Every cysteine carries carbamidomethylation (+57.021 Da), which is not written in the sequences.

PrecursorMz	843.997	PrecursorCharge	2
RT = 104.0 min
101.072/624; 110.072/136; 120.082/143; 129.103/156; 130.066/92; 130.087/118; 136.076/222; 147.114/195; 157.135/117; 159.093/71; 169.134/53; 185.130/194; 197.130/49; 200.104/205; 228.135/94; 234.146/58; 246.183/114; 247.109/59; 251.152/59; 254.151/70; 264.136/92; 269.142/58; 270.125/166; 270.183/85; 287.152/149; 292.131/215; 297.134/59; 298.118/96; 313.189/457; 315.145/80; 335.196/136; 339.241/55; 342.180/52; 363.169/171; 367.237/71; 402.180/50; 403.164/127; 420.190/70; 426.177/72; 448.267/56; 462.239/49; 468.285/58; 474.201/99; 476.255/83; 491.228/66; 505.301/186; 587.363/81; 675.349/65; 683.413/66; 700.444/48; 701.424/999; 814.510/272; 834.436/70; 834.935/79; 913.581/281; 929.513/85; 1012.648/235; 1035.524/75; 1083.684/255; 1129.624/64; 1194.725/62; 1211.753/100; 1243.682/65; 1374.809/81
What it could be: {"IAQYQAVVIPVGLTSK": "99%"}
PTMs: none; Chemical formula: C78H131N19O22; Theoretical neutral mass: 1685.9716 Da; Share of listed intensity explained: 72%; Bonds covered: 12 of 15; Precursor neutral mass: 1685.979 Da
Assigned peaks:
101.072 imm Q
129.103 y1-H2O
130.087 y1-NH3
136.076 imm Y
147.114 y1
157.135 a2
169.134 internal PV-CO
185.130 b2
197.130 internal PV
200.104 internal AQ
234.146 y2
254.151 internal PVG
264.136 internal QY-CO
270.183 internal AVV
292.131 internal QY
313.189 b3
335.196 y3
363.169 internal AQY
367.237 internal IPVG
420.190 internal QYQ
462.239 internal YQAV
468.285 internal PVGLT
476.255 b4
491.228 internal AQYQ
505.301 y5
675.349 b6
683.413 y7-H2O
701.424 y7
814.510 y8
913.581 y9
1012.648 y10
1083.684 y11
1194.725 y12-NH3
1211.753 y12
1374.809 y13

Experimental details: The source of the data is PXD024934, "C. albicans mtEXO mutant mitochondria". The biological source of the sample is Candida albicans. Sample details: material: isolated mitochondria; extract: FASP trypsin digest. Proteolysis was carried out with trypsin. The measurements used LTQ Orbitrap Elite as the mass spectrometer and HCD for fragmentation.